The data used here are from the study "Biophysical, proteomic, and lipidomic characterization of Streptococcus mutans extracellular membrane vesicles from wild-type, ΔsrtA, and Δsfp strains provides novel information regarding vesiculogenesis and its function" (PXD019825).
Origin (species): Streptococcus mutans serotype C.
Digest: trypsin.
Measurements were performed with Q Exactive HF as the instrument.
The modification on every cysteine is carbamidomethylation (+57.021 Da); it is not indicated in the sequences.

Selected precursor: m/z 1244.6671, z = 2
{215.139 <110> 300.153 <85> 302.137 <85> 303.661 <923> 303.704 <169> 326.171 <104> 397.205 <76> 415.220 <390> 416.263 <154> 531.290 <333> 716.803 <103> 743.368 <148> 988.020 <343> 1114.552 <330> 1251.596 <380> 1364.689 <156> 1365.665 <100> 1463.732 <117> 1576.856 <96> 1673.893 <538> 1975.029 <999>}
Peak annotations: y3 (416.263); y4 (531.290); y6 (743.368); y11 (1114.552); y12 (1251.596); y13 (1364.689); y14 (1463.732); y15 (1576.856); y16 (1673.893); y19 (1975.029); y19++ (988.020); b2 (215.139); b4 (415.220); b3-H2O (326.171); b4-H2O (397.205); internal EAV (300.153); internal TEA (302.137)
Interpretation: LTEAVPGFPIVLHGGSGIPDDQIR - secure
Mods: none
Elemental formula: C112H178N30O34
Calculated monoisotopic mass: 2487.3122 Da
Precursor mass error: +3.0 ppm
Intensity explained: 77%
Backbone bonds with an ion: 12 of 23
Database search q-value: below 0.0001
Organism: Streptococcus mutans
Residues whose order the peaks leave open: L1-T2, E3-A4, P6-F8, G14-I18, P19-D20, Q22-R24